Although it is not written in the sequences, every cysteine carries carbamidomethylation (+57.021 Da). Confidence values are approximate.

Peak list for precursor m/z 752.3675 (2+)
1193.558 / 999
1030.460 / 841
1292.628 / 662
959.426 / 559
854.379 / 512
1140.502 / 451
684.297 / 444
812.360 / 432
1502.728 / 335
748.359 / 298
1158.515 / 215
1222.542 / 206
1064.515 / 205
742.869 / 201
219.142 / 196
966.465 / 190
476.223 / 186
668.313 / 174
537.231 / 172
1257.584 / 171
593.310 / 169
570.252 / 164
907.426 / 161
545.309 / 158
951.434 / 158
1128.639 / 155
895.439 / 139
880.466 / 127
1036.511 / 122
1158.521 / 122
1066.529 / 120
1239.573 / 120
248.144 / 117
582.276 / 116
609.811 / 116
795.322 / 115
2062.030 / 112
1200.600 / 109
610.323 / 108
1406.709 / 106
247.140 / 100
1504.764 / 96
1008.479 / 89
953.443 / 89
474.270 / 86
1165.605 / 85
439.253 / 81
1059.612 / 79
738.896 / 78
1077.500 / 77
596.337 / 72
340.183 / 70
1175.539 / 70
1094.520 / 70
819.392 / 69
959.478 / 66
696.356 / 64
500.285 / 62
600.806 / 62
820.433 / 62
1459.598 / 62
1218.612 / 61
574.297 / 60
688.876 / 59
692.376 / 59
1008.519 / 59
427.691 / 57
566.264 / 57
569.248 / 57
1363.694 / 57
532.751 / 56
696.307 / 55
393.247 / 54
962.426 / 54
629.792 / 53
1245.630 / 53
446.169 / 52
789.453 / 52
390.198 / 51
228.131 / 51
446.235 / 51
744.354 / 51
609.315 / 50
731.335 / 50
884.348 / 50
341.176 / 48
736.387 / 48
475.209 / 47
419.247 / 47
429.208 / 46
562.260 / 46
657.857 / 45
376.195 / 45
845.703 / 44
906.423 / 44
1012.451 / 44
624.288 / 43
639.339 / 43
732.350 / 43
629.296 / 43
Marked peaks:
m/z 390.198: y3 +DQK
m/z 537.231: y4 +M(ox)
m/z 684.297: y5 +F
m/z 812.360: y6 +Q
m/z 959.426: y7 +F
m/z 1030.460: y8 +A
m/z 1158.521: y9 +Q
m/z 1257.584: y10 +V
m/z 629.296: y10²⁺
m/z 247.140: b2 +FV
m/z 474.270: b4 +VQ
m/z 545.309: b5 +A
m/z 692.376: b6 +F
m/z 820.433: b7 +Q
m/z 748.359: y6-CH4SO
m/z 795.322: y6-NH3
m/z 966.465: y8-CH4SO
m/z 1012.451: y8-H2O
m/z 1094.520: y9-CH4SO
m/z 1140.502: y9-H2O
m/z 1239.573: y10-H2O
m/z 446.235: int VQAF
m/z 629.792: y10²⁺ iso1
Rank 1: FVVQAFQFM(ox)DQK - near certain, 99%
Elemental formula: C70H102N16O19S
Calculated mass: 1502.7228 Da
Share of listed intensity explained: 34%
Bond coverage: 8 of 11
Protein: Zona pellucida sperm-binding protein 4-like (LOC118492916, A0A8D0CNQ3)

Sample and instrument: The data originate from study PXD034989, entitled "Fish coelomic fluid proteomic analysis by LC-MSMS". Digestion protease: trypsin. The measurements were made on timsTOF Pro.